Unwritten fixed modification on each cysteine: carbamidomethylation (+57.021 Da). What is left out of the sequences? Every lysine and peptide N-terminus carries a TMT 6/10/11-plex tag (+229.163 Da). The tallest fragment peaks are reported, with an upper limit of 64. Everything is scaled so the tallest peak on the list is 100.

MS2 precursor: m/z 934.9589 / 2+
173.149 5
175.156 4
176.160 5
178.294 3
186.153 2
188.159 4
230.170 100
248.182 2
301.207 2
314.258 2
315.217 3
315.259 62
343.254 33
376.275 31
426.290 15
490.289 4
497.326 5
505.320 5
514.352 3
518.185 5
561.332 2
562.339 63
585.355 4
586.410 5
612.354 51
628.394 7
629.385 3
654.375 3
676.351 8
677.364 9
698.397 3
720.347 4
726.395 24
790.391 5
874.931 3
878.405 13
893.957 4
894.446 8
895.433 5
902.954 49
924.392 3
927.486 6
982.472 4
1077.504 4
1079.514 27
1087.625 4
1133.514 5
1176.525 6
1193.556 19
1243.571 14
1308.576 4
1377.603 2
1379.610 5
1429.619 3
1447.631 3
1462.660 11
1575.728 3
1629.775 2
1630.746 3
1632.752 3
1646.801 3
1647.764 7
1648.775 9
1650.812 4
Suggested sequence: IM(ox)ADNPSW(diox)DGEK, 90%
Precursor error: +0.3 ppm
Bond coverage: 11 of 11
Measured neutral mass: 1867.903 Da
Order not fixed by the main ion series: none
Assignments: 230.170 is cleaved tag; 315.259 is a(1); 343.254 is b(1); 376.275 is y(1); 426.290 is b(2)-CH4SO; 490.289 is b(2); 497.326 is b(3)-CH4SO; 505.320 is y(2); 518.185 is internal PSW(diox)D; 561.332 is b(3); 562.339 is y(3); 612.354 is b(4)-CH4SO; 676.351 is b(4); 677.364 is y(4); 726.395 is b(5)-CH4SO; 790.391 is b(5); 878.405 is y(5)-NH3; 895.433 is y(5); 902.954 is precursor-CH4SO++; 982.472 is y(6); 1079.514 is y(7); 1176.525 is y(8)-NH3; 1193.556 is y(8); 1243.571 is b(9)-CH4SO; 1308.576 is y(9); 1379.610 is y(10); 1462.660 is y(11)-CH4SO

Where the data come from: Species in the dataset: Homo sapiens and Mus musculus. Lysis, reduction/alkylation, SP3 trypsin digestion, TMT isobaric labelling, pooling, offline high pH reversed-phase fractionation; nanoLC C18 with DDA on Orbitrap Fusion Lumos, positive mode. Recorded for this sample: method: TMT isobaric labelling, high pH reversed-phase fractionation, nanoLC-MS/MS DDA; fraction: fraction 11. Proteins were proteolysed with trypsin. Ion dissociation was performed by HCD.